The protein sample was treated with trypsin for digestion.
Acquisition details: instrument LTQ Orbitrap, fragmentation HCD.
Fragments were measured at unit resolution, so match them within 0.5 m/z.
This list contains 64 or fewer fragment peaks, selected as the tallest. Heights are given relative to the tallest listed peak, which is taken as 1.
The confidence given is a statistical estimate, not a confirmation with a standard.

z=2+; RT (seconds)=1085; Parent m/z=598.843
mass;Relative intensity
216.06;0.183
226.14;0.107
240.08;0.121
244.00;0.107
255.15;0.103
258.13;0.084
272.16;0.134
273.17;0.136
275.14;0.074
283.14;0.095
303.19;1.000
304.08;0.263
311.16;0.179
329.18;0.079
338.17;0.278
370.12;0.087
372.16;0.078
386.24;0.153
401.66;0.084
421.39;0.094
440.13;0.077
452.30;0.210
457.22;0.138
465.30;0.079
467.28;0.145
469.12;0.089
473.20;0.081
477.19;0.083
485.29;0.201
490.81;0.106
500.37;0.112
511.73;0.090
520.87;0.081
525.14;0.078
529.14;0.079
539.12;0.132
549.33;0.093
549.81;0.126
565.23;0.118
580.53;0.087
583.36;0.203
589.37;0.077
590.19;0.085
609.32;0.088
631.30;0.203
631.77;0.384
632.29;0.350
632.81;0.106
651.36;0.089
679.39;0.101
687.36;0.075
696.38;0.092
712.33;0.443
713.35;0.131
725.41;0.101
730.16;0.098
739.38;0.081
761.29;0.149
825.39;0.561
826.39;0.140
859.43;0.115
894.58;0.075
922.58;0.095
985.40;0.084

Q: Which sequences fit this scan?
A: VGSKLFFDKR
Estimated probability: 99%

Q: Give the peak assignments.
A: 303.19 [y2], 825.39 [y6], 712.33 [y5], 632.29 [b6], 485.29 [b5], 216.06 [a3], 761.29 [b7-H2O], 467.28 [b5-H2O], 826.39 [y6 isotope], 713.35 [y5 isotope], 565.23 [y4], 244.00 [b3], 226.14 [b3-H2O], 549.33 [y9++], 477.19 [y7++], 520.87 [y8++], 372.16 [b4], 894.58 [b8]

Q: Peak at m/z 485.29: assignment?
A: What appears at m/z 485.29 is b5, namely the first 5 residues (VGSKL), charge 1+.

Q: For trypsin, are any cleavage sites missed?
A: The missed-cleavage count is 2, with no cut after K4 and K9.